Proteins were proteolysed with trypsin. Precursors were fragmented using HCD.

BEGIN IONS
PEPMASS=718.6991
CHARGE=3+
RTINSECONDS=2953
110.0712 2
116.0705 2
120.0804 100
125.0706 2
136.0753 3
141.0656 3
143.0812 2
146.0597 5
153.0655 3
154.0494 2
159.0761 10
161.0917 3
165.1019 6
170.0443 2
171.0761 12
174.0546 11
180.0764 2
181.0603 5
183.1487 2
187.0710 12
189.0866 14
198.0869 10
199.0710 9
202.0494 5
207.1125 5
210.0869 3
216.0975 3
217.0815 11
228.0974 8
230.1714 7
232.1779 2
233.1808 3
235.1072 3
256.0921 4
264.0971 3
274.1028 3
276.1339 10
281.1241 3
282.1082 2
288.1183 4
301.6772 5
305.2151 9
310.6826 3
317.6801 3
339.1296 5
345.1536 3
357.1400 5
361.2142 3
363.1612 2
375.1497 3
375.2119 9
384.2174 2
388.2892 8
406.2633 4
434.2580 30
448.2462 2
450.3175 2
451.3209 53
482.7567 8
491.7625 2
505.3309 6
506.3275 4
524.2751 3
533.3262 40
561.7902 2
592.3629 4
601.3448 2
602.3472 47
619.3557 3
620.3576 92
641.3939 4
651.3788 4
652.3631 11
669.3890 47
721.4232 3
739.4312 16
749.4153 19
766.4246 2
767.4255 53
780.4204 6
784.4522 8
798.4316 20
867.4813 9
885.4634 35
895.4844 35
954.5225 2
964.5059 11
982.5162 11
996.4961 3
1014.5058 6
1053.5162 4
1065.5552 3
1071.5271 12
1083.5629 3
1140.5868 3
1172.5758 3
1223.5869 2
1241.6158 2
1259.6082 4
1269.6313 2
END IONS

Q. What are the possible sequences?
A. (+304.21)-EVSFQSTGESEW(+31.99)K(+304.21) (90%)

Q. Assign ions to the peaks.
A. {"immonium F": 120.08, "TG-H2O internal": 141.07, "TG internal": 159.08, "ST-CO internal": 161.09, "ST-H2O internal": 171.08, "GE internal": 187.07, "ST internal": 189.09, "QS-H2O internal": 198.09, "ES-H2O internal": 199.07, "SF-CO internal": 207.11, "QS internal": 216.10, "ES internal": 217.08, "SF internal": 235.11, "GES-H2O internal": 256.09, "GES internal": 274.10, "FQ internal": 276.13, "TGE internal": 288.12, "intact tag": 305.22, "STGE internal": 375.15, "a1+": 406.26, "b1+": 434.26, "y1+": 451.32, "a2+": 505.33, "b2+": 533.33, "a3+": 592.36, "b3-H2O+": 602.35, "b3+": 620.36, "y2-H2O+": 651.38, "y2-NH3+": 652.36, "y2+": 669.39, "a4+": 739.43, "b4-H2O+": 749.42, "b4+": 767.43, "y3-H2O+": 780.42, "y3+": 798.43, "y4+": 885.46, "b5+": 895.48, "a6+": 954.52, "b6-H2O+": 964.51, "b6+": 982.52, "y5-H2O+": 996.50, "y5+": 1014.51, "y6-H2O+": 1053.52, "b7-H2O+": 1065.56, "y6+": 1071.53, "b7+": 1083.56, "b8+": 1140.59, "y7+": 1172.58, "y8+": 1259.61, "b9+": 1269.63}

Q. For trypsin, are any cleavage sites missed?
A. Missed cleavages: none.

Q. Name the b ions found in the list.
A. b1, b2, b3, b4, b5, b6, b7, b8 and b9.

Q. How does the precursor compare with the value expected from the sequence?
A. -0.9 ppm, based on a calculated m/z of 718.6997.

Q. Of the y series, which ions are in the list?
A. y1, y2, y3, y4, y5, y6, y7 and y8.